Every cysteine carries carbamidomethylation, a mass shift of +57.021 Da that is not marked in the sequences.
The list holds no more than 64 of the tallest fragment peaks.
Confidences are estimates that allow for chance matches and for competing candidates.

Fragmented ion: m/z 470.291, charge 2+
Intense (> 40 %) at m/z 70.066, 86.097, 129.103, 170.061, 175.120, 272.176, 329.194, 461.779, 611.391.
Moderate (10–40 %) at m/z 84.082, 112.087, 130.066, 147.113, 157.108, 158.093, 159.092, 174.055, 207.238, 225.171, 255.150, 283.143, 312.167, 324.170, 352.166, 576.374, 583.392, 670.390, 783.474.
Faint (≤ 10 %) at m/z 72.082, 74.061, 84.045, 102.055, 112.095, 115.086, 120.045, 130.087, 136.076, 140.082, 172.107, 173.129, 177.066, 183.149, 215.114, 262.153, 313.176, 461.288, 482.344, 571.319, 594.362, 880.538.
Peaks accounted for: 70.066 -> immonium P; 72.082 -> immonium V; 84.045 -> immonium E-18; 86.097 -> immonium L/I; 102.055 -> immonium E; 112.087 -> immonium R-17; 157.108 -> y1-18; 158.093 -> y1-17; 175.120 -> y1; 215.114 -> y2-17; 312.167 -> y3-17; 329.194 -> y3; 461.288 -> p-18^2+; 461.779 -> p-17^2+; 482.344 -> b4; 571.319 -> y5; 583.392 -> a5; 594.362 -> b5-17; 611.391 -> b5; 670.390 -> y6; 783.474 -> y7
Top candidate: RLVLEPGR, 99%
Mods: none; Share of listed intensity explained: 56%; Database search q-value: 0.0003; Protein match: Serine/threonine-protein kinase TBK1 (TBK1, Q9UHD2); Organism: Homo sapiens; Order not shown by the fragments: P6-G7

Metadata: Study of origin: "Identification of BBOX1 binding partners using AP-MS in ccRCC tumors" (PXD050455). The biological source of the sample is Homo sapiens. Experimental condition: material: cell-derived xenograft tumor; extract: HA-agarose immunoprecipitate, tryptic digest. Protease used: trypsin. Which instrument and fragmentation? Q Exactive HF and HCD.